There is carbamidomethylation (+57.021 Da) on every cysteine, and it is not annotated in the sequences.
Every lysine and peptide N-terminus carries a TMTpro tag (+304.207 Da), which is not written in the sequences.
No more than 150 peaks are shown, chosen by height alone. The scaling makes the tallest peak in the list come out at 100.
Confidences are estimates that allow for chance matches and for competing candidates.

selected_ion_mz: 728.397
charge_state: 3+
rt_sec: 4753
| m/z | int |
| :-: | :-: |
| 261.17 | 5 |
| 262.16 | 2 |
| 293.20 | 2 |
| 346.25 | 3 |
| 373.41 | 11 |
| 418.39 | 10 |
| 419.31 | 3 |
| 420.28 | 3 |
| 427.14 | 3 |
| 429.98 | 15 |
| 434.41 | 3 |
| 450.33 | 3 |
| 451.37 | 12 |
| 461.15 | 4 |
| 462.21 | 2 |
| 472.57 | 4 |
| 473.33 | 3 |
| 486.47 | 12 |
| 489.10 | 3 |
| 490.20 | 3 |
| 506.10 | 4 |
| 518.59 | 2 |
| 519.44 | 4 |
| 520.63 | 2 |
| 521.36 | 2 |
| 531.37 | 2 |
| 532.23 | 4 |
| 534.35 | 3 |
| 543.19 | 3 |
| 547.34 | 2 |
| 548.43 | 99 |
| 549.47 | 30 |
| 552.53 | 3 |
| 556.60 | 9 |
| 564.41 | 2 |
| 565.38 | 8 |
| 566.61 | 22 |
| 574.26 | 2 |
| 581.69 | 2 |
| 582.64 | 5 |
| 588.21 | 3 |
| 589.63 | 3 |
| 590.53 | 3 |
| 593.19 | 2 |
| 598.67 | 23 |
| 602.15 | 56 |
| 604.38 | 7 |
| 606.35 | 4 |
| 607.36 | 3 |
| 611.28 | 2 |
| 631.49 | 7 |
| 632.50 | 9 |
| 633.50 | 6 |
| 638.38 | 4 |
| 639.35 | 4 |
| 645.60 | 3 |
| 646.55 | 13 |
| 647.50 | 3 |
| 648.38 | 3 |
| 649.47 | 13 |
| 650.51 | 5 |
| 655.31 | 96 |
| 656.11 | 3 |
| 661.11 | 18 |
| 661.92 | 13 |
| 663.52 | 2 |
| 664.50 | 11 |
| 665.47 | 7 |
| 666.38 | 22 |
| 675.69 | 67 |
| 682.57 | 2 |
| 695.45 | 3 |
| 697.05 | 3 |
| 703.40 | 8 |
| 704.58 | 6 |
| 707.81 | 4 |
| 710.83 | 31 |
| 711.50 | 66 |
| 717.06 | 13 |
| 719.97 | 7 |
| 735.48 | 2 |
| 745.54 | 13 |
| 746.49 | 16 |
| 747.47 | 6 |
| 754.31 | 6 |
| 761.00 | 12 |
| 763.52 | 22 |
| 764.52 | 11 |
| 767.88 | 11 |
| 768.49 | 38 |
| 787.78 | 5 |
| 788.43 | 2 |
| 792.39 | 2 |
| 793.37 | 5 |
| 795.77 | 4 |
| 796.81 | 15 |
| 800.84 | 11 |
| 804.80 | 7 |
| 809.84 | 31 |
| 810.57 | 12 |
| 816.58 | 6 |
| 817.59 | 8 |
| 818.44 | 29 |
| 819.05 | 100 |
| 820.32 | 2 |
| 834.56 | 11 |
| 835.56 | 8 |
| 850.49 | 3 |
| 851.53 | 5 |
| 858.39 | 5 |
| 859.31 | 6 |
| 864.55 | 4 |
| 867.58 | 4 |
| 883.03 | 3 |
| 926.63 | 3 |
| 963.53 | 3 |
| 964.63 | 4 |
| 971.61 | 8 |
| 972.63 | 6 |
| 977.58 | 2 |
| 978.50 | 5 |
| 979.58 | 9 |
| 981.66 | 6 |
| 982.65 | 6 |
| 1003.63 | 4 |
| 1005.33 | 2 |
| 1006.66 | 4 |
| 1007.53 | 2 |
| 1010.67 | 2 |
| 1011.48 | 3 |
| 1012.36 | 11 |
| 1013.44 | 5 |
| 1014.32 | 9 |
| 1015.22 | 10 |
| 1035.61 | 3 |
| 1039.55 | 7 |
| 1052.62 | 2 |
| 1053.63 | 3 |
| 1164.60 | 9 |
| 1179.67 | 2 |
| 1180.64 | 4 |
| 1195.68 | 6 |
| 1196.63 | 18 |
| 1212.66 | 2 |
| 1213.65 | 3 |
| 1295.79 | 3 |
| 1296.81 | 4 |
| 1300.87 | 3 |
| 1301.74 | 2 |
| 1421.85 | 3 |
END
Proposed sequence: DSTHLICAFANTPK
Confidence in the match: confident
Formula: C84[13C]14H157N21[15N]4O28S
Calculated monoisotopic mass: 2182.1702 Da
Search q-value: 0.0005
Precursor neutral mass: 2182.169 Da
Ion assignments: b4^2+ (373.41), b5^2+ (429.98), y1 (451.37), b6^2+ (486.47), y2 (548.43), y2 iso1 (549.47), b7^2+ (566.61), b8^2+ (602.15), y3-NH3 (632.50), y3 (649.47), y3 iso1 (650.51), b9-H2O^2+ (666.38), b9^2+ (675.69), b10^2+ (710.83), b4 or y4-H2O (745.54), y4-NH3 (746.49), y4-NH3 iso1 (747.47), y4 (763.52), y4 iso1 (764.52), b11^2+ (767.88), b12-H2O^2+ or b12-NH3^2+ (809.84), y5-NH3 (817.59), b12^2+ (818.44), y5 (834.56), b6 (971.61), b6 iso1 (972.63), y6 (981.66), y7 (1052.62), y8 (1212.66)

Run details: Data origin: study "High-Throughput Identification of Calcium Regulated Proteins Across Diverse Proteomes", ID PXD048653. Organism: Homo sapiens. HEK293T lysate mixed with EGTA, CaCl2, MgCl2 or both, heated 42-62 °C, soluble fraction collected; reduced, alkylated, SP3 cleanup, LysC/trypsin digestion, TMTpro labelling, fractionation; Orbitrap Eclipse LC-MS/MS. The sample was digested using trypsin. The instrument in this experiment was Orbitrap Eclipse; ions were fragmented by CID. Fragment tolerance: 0.5 m/z.